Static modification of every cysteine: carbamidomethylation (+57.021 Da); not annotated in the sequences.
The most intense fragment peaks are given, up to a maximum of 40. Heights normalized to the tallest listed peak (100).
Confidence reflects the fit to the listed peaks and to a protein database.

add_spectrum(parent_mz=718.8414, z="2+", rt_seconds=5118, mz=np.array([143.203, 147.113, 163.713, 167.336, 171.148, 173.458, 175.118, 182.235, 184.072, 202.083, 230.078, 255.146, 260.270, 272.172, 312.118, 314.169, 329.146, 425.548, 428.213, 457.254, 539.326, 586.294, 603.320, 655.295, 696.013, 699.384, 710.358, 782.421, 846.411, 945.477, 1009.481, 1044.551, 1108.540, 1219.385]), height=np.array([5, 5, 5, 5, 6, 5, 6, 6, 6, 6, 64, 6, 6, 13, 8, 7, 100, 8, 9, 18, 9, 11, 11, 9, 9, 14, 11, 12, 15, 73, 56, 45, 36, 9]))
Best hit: NDVVYM(+15.99)LEANPR
Confidence: 0.90
Calculated mass: 1435.6766 Da | Explained intensity: 81% | Bonds covered: 9 of 11 | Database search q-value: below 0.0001 | Protein's organism: Bdellovibrio bacteriovorus | Residues the ladder does not order: N1-D2, A9-N10
Peak identities: 175.118 y1 | 202.083 a2 | 230.078 b2 | 255.146 y2-NH3 | 272.172 y2 | 312.118 b3-NH3 | 314.169 int(DVV) | 329.146 b3 | 428.213 b4 | 457.254 y4 | 586.294 y5 | 699.384 y6 | 782.421 y7-CH4SO | 846.411 y7 | 945.477 y8-CH4SO | 1009.481 y8 | 1044.551 y9-CH4SO | 1108.540 y9

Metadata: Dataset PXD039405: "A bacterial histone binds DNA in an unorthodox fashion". The sample: organism: Bdellovibrio bacteriovorus; material: cells; extract: whole cell extract; method: Q Exactive, HCD, 120 min gradient. The digest was prepared with trypsin. Fragmentation mode: HCD.